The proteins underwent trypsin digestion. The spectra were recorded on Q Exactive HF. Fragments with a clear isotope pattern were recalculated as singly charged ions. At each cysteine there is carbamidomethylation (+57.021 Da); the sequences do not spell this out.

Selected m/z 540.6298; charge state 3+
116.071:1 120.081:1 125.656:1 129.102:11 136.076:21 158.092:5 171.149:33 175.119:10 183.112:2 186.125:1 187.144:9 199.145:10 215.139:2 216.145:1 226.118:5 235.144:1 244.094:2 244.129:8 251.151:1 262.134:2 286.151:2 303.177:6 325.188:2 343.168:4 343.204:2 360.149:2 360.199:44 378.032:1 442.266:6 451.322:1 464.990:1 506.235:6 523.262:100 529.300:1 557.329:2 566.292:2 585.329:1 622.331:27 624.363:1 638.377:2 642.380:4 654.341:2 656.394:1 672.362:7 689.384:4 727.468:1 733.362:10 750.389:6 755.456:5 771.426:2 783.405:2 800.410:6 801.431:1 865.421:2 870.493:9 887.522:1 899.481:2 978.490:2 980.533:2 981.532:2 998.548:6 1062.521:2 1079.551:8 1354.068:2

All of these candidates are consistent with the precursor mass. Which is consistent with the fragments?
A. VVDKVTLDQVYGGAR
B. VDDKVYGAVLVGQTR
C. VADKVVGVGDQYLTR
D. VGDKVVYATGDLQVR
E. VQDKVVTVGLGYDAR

A fits best.

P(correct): 0.99
Fragment annotation: imm Y at 136.076 | y1-NH3 at 158.092 | a2 at 171.149 | y1 at 175.119 | int TL-CO at 187.144 | b2 at 199.145 | int TL at 215.139 | int DQ at 244.094 | int DK at 244.129 | y5++ at 262.134 | y3-NH3 at 286.151 | y3 at 303.177 | y4-NH3 at 343.168 | y4 at 360.199 | b4 at 442.266 | y5-NH3 at 506.235 | y5 at 523.262 | y6 at 622.331 | b6-H2O at 624.363 | b6 at 642.380 | a7 at 727.468 | y7-NH3 at 733.362 | y7 at 750.389 | b7 at 755.456 | y8 at 865.421 | b8 at 870.493 | y9 at 978.490 | b9-H2O at 980.533 | b9-NH3 at 981.532 | b9 at 998.548 | y10-NH3 at 1062.521 | y10 at 1079.551